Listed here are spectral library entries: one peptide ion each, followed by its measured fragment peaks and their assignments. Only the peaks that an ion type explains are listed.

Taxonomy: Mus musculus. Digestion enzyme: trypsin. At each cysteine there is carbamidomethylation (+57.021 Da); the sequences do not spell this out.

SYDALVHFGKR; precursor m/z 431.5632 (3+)
110.07 -> 15 "imm. H"
120.08 -> 100 "imm. F"
136.08 -> 36 "imm. Y"
175.12 -> 31 "y1+"
223.11 -> 74 "a2+"
251.10 -> 8 "b2+"
300.15 -> 14 "int(DAL)"
322.68 -> 16 "y5++"
372.22 -> 9 "y6++"
464.28 -> 9 "y8++"
507.30 -> 16 "y4+"
521.79 -> 20 "y9++"
644.36 -> 27 "y5+"
743.43 -> 13 "y6+"
Estimated probability: 99%